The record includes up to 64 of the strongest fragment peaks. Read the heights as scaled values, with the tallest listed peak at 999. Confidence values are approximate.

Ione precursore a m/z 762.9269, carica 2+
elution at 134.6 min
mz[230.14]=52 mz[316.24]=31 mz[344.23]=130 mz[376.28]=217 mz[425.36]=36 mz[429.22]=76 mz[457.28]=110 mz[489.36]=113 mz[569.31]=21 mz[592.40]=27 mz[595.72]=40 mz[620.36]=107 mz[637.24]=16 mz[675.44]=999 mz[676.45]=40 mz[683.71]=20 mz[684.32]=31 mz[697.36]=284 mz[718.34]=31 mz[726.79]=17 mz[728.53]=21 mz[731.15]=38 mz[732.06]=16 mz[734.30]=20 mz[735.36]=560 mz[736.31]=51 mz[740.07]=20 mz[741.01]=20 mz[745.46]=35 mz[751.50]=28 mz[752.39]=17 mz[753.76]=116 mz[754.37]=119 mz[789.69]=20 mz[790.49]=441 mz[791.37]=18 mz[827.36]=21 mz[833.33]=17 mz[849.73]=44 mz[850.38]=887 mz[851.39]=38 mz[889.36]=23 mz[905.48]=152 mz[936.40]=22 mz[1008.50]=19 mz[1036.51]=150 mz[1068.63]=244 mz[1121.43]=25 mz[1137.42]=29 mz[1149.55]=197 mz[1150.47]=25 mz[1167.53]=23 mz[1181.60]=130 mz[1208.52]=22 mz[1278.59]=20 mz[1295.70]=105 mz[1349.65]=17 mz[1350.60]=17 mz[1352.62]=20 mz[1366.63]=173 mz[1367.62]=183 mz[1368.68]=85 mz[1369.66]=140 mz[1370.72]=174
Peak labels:
ion	m/z
a1	316.24
b1	344.23
y1	376.28
a2	429.22
b2	457.28
y2	489.36
a3	592.40
b3	620.36
y3	675.44
y3 isotope	676.45
b4-NH3	718.34
b4	735.36
b4 isotope	736.31
parent-H2O++	753.76
y4	790.49
y4 isotope	791.37
b5	850.38
b5 isotope	851.39
y5	905.48
b6	1036.51
y6	1068.63
b7	1149.55
b7 isotope	1150.47
y7	1181.60
Sequence: (tmt)-NLYDDWLK(tmt)
Reliability: 0.99
Mods: a TMT 6/10/11-plex tag on the N-terminus and a TMT 6/10/11-plex tag on K8
Chemical formula: C66[13C]8H111N13[15N]2O19
Theoretical neutral mass: 1523.8390 Da
Source protein: Pre-mRNA-processing-splicing factor 8 (PRPF8, Q6P2Q9)
Protein positions: 1918-1925
Species: Homo sapiens
Precursor neutral mass: 1523.839 Da
Peptide ends: one end was not made by the enzyme
Order not fixed by the main ion series: none

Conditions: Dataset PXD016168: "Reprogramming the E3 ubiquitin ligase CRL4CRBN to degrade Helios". Organism(s): Homo sapiens. Sample conditions: run type: fraction series; strain: Jurkat; material: cells; health: T-cell acute lymphoblastic leukemia cell line; time: 4 hours; tmt channels: vehicle (DMSO) x3, ALV1 1 µM, ALV2 1 µM; fraction: 3. The peptides result from digestion with trypsin. Mass spectrometer Orbitrap Fusion Lumos, fragmentation CID. The fragment scans are low resolution (about ±0.5 m/z).